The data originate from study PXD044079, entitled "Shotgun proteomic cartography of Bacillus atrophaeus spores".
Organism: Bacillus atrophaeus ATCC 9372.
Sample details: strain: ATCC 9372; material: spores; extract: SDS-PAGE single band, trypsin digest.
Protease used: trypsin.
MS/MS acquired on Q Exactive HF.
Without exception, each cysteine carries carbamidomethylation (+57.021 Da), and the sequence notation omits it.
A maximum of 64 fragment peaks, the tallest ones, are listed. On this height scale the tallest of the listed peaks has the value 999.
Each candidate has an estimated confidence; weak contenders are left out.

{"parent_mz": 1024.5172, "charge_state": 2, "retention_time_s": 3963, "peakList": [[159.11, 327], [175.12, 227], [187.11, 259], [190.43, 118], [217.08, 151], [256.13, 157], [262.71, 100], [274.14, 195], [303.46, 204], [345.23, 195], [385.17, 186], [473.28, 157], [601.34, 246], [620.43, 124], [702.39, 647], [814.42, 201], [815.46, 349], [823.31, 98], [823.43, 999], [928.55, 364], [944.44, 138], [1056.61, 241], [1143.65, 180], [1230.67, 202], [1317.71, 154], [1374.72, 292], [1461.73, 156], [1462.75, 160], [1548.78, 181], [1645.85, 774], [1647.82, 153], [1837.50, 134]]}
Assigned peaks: 159.11: a2+ | 175.12: y1+ | 187.11: b2+ | 217.08: internal SE | 256.13: b3-H2O+ | 274.14: b3+ | 345.23: y3+ | 385.17: b4-H2O+ | 473.28: y4+ | 601.34: y5+ | 702.39: y6+ | 814.42: y16-H2O++ | 815.46: y7+ | 823.43: y16++ | 928.55: y8+ | 1056.61: y9+ | 1143.65: y10+ | 1230.67: y11+ | 1317.71: y12+ | 1374.72: y13+ | 1548.78: y15+ | 1645.85: y16+
Peptide: SVSEPSSGSSSQLLTQQAVR
Estimated probability: 99%
PTMs: none
Error: +0.8 ppm
Intensity explained: 83%
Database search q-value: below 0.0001
Source protein: isochorismatase (BATR1942_13805, A0ABM5M0K0)
Location: 216-235
Precursor neutral mass: 2047.020 Da
Residues whose order the peaks leave open: S1-V2, A18-V19